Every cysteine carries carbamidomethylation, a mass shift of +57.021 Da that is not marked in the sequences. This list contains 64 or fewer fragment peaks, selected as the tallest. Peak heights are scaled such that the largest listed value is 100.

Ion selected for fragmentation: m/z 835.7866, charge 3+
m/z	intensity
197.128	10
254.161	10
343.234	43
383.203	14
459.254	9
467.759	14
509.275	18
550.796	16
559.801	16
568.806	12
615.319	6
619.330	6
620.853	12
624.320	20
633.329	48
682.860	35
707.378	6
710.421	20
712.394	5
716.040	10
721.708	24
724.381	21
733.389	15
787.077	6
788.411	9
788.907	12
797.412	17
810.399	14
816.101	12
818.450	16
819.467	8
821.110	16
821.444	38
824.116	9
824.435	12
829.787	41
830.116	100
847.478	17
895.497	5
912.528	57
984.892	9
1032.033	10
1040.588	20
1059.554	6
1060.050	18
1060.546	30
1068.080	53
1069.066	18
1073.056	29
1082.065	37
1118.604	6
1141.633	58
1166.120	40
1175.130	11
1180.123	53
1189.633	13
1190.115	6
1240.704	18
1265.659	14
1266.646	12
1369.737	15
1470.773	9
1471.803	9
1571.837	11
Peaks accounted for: 197.128 [internal PV]; 254.161 [b2+]; 343.234 [y3+]; 383.203 [b3+]; 467.759 [b8++]; 509.275 [b9-H2O++]; 559.801 [b10-H2O++]; 568.806 [b10++]; 620.853 [y11++]; 624.320 [b11-H2O++]; 633.329 [b11++]; 682.860 [b12++]; 710.421 [b6+]; 724.381 [b13-H2O++]; 733.389 [b13++]; 788.411 [b14-H2O++]; 788.907 [b14-NH3++]; 797.412 [b14++]; 829.787 [precursor-H2O+++]; 830.116 [precursor-NH3+++]; 847.478 [b7+]; 895.497 [y8-NH3+]; 912.528 [y8+]; 1040.588 [y9+]; 1073.056 [b19-H2O++]; 1082.065 [b19++]; 1118.604 [b10-H2O+]; 1141.633 [y10+]; 1166.120 [y21-H2O++]; 1175.130 [y21++]; 1180.123 [b21++]; 1240.704 [y11+]; 1265.659 [b11+]; 1369.737 [y12+]; 1470.773 [y13+]; 1571.837 [y14+]
Ranked matches:
* RPELLTHSTTEVTQPRTNTPVK, high
Molecular formula: C107H181N33O36; Intensity explained: 69%; Bonds covered: 14 of 21; Source protein: General transcription factor II-I (GTF2I, P78347); Residues: 540-561; Taxon: Homo sapiens; Order taken from the database: L4-T6, P15-T19, P20-V21

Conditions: The sample was taken from Homo sapiens. Conditions of this sample: strain: U2OS; treatment: hydroxyurea; time: 2 h; extract: His10-SUMO-2 conjugate purification (denaturing). Protease used: trypsin. How were the ions fragmented? By HCD.